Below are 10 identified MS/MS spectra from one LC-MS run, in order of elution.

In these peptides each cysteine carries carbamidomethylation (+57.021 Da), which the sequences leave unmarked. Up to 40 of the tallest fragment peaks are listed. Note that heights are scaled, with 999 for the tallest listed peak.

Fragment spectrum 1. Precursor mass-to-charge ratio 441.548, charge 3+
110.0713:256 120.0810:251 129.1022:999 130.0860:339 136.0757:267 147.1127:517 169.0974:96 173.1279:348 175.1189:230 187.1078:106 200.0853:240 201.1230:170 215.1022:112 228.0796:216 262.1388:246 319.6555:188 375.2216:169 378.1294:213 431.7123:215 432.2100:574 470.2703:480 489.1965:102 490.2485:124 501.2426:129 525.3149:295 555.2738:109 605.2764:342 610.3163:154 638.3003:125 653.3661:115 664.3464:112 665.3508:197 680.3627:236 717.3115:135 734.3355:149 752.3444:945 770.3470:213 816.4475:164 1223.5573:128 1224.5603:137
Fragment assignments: 175.1189 y1+ | 470.2703 y4+ | 664.3464 y6+ | 1223.5573 y11+ | 215.1022 b2+ | 187.1078 a2+ | 110.0713 imm. H | 1224.5603 y11+ iso1
Best match: VDSDLEGHPTPR (90%)
Explained intensity: 15%
Another precursor seems to contribute: KFDDIDK, 2+, precursor 440.72. Ions: 147.1127 y1+ | 262.1388 y2+ | 375.2216 y3+ | 490.2485 y4+ | 605.2764 y5+ | 734.3355 b6+ | 752.3444 y6+

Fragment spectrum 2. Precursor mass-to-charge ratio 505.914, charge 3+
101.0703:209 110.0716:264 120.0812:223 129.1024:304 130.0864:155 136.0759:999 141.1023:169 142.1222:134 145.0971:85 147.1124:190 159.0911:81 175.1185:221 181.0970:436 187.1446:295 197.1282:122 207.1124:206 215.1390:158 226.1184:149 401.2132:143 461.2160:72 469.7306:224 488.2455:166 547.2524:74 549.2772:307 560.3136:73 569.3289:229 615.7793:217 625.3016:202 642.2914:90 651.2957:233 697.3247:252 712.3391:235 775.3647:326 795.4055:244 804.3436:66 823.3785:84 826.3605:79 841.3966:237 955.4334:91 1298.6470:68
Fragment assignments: 175.1185 y1+ | 401.2132 y3+ | 488.2455 y4+ | 625.3016 y5+ | 795.4055 y7+ | 955.4334 y8+ | 615.7793 y11++ | 651.2957 y12++ | 215.1390 b2+ | 642.2914 y12-H2O++ | 197.1282 b2-H2O+ | 187.1446 a2+ | 110.0716 imm. H
Best match: LTASSTCGLHSPER (99%)
Explained intensity: 30%; Source protein: Laminin subunit beta-1 (LanB1, P11046); Organism: Drosophila melanogaster

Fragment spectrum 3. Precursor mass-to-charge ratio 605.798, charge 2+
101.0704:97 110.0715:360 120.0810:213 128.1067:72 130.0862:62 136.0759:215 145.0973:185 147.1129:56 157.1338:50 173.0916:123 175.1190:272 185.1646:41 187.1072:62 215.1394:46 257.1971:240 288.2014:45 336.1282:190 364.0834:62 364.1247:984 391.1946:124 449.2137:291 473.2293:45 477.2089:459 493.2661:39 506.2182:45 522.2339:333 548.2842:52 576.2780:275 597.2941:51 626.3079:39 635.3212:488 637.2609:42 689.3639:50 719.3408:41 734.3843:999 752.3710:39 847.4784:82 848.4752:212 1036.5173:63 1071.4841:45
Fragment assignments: 175.1190 y1+ | 391.1946 y3+ | 522.2339 y4+ | 635.3212 y5+ | 734.3843 y6+ | 847.4784 y7+ | 364.1247 b3+ | 477.2089 b4+ | 576.2780 b5+ | 689.3639 b6+ | 336.1282 a3+ | 449.2137 a4+ | 548.2842 a5+ | 101.0704 imm. Q | 110.0715 imm. H
Best match: [Gln->pyro-Glu]-QDHIVIMSER (99%)
Explained intensity: 70%; Source protein: Male fertility factor kl3 (kl-3, A8Y5B7); Organism: Drosophila melanogaster

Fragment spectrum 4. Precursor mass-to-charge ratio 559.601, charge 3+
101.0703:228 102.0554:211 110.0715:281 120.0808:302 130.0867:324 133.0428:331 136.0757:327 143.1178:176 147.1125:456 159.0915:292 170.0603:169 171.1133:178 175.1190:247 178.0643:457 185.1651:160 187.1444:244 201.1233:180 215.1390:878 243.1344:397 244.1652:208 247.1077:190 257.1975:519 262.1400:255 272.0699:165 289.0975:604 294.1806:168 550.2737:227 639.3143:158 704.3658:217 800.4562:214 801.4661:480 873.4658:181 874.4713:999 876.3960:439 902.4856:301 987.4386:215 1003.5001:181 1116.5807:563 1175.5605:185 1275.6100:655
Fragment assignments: 147.1125 y1+ | 262.1400 y2+ | 876.3960 y7+ | 1275.6100 y11+ | 289.0975 b2+ | 130.0867 y1-NH3+ | 987.4386 y8-NH3+ | 550.2737 y9-H2O++ | 272.0699 b2-NH3+ | 133.0428 a1+ | 101.0703 imm. Q | 110.0715 imm. H | 120.0808 imm. F
Best match: CQITGLQGCHFIDK (90%)
Explained intensity: 35%

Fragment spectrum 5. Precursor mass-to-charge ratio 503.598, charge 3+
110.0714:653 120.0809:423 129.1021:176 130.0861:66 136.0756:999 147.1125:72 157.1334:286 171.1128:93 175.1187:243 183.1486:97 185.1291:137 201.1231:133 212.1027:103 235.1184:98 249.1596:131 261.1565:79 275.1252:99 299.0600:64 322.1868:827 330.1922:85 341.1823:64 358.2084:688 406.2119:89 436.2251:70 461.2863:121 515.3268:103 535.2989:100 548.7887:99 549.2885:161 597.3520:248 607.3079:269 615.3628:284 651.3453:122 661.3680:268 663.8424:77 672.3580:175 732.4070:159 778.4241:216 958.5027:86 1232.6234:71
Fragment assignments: 175.1187 y1+ | 322.1868 y2+ | 651.3453 y5+ | 958.5027 y8+ | 1232.6234 y10+ | 249.1596 a2+ | 171.1128 internal-GL | 275.1252 internal-HH | 110.0714 imm. H | 120.0809 imm. F | 136.0756 imm. Y
Best match: LYHHGLHTLDFR (90%)
Explained intensity: 45%
Another precursor seems to contribute: HPILPGYAGFVPNK, 3+, precursor 503.95. Ions: 147.1125 y1+ | 235.1184 b2+ | 261.1565 y2+ | 358.2084 y3+ | 461.2863 b4+ | 615.3628 b6+ | 661.3680 y6+ | 732.4070 y7+ | 778.4241 b7+

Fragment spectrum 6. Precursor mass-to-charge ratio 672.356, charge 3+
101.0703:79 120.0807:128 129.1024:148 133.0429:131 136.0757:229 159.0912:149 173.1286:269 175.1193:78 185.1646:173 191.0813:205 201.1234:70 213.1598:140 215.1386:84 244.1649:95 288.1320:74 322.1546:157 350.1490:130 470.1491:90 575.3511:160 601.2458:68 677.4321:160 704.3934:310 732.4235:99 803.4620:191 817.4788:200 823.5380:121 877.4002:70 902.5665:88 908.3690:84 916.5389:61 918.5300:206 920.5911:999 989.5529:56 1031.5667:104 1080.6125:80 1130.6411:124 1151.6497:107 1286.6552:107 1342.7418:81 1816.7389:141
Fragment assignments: 244.1649 y2+ | 823.5380 y7+ | 920.5911 y8+ | 1080.6125 y9+ | 1151.6497 y10+ | 350.1490 b2+ | 129.1024 y1-H2O+ | 322.1546 a2+ | 677.4321 internal-PPIQIK | 101.0703 imm. Q | 133.0429 imm. C(cam) | 136.0757 imm. Y | 159.0912 imm. W
Best match: YWQTWVACPPIQIKPK (90%)
Explained intensity: 43%
Another precursor seems to contribute: ENDELIGSGNATLESSILR, 3+, precursor 673.34. Ions: 175.1193 y1+ | 575.3511 y5+ | 601.2458 b5+ | 704.3934 y6+ | 817.4788 y7+

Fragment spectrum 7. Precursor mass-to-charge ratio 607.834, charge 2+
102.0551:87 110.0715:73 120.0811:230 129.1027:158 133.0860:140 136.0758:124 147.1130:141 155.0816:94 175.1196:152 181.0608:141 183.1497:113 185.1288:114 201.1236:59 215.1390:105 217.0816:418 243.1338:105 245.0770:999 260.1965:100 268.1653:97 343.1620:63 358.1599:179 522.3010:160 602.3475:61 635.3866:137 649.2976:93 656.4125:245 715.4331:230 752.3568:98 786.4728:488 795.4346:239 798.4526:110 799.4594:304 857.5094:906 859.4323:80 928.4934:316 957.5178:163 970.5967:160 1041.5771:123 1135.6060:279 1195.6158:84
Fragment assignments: 147.1130 y1+ | 260.1965 y2+ | 602.3475 y5+ | 715.4331 y6+ | 786.4728 y7+ | 857.5094 y8+ | 970.5967 y9+ | 245.0770 b2+ | 358.1599 b3+ | 129.1027 y1-H2O+ | 217.0816 a2+ | 185.1288 internal-IA | 215.1390 internal-EI-CO | 243.1338 internal-EI | 343.1620 internal-NEV | 102.0551 imm. E
Best match: DEIAALNEVLK (99%)
Explained intensity: 54%; Source protein: RING-type E3 ubiquitin transferase (Kpc1, Q9VFC4); Organism: Drosophila melanogaster

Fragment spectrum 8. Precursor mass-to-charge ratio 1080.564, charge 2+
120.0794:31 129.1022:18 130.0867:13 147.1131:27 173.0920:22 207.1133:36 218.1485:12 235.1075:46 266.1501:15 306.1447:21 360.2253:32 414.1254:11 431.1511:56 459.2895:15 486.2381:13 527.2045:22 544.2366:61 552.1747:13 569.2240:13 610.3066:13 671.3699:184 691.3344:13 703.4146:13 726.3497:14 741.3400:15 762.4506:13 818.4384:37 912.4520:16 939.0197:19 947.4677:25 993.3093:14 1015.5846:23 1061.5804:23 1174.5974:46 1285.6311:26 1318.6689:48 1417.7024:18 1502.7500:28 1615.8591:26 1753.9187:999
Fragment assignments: 147.1131 y1+ | 360.2253 y3+ | 459.2895 y4+ | 671.3699 y6+ | 818.4384 y7+ | 947.4677 y8+ | 1174.5974 y10+ | 1615.8591 y14+ | 431.1511 b4+ | 544.2366 b5+ | 129.1022 y1-H2O+ | 130.0867 y1-NH3+ | 1285.6311 y11-NH3+ | 414.1254 b4-NH3+ | 527.2045 b5-NH3+ | 741.3400 b7-NH3+ | 120.0794 imm. F
Best match: DSNNILTVQNLEFPDVNVK isolated at M+1 (90%)
Explained intensity: 31%

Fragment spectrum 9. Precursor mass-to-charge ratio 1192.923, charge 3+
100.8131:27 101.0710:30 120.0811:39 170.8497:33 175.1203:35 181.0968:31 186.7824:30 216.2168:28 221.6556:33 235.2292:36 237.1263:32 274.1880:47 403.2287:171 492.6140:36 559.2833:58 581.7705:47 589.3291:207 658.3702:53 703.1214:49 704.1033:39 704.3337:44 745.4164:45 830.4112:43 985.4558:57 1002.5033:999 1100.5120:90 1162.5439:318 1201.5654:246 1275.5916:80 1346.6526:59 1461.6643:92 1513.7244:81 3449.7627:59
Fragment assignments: 175.1203 y1+ | 274.1880 y2+ | 403.2287 y3+ | 589.3291 y5+ | 745.4164 y7+ | 1002.5033 y9+ | 1162.5439 y10+ | 581.7705 y10++ | 1346.6526 y12+ | 1461.6643 y13+ | 559.2833 b5+ | 1100.5120 b10+ | 1201.5654 b11+ | 830.4112 b15++ | 101.0710 imm. Q | 120.0811 imm. F
Best match: RLSDSPANQMTPTIFAQSAVDALCPCGVSVEVR (90%)
Explained intensity: 77%; Source protein: Cytosol aminopeptidase (S-Lap5, Q8T4F1); Organism: Drosophila melanogaster

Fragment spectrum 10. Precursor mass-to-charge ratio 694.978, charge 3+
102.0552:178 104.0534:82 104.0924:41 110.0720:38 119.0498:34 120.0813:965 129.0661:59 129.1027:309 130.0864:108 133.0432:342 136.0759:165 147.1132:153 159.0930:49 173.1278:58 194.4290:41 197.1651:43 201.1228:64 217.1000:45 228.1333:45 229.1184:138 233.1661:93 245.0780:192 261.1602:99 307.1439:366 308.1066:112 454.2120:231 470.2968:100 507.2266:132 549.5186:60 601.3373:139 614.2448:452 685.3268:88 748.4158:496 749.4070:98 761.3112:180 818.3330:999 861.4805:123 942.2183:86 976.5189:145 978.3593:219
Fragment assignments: 147.1132 y1+ | 307.1439 y2+ | 454.2120 y3+ | 614.2448 y4+ | 761.3112 y5+ | 818.3330 y6+ | 978.3593 y7+ | 470.2968 b4+ | 601.3373 b5+ | 976.5189 b8+ | 129.1027 y1-H2O+ | 130.0864 y1-NH3+ | 201.1228 internal-LD-CO | 229.1184 internal-LD | 233.1661 internal-FI-CO | 245.0780 internal-DE | 261.1602 internal-FI | 308.1066 internal-FC | 507.2266 internal-LDMF | 102.0552 imm. E | 104.0534 imm. M | 120.0813 imm. F | 133.0432 imm. C(cam)
Best match: KILDMFIDECGFCFCK (99%)
Explained intensity: 79%

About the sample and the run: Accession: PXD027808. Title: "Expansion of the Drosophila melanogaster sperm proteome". Sample: Drosophila melanogaster. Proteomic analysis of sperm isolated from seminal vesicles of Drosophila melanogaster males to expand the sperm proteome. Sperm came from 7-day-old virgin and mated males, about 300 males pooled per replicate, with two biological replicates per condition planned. Recorded for this sample: strain: w1118; material: sperm from seminal vesicles; time: 7 days old; medium: cornmeal medium. The digest was prepared with trypsin. For these measurements the instrument was Q Exactive.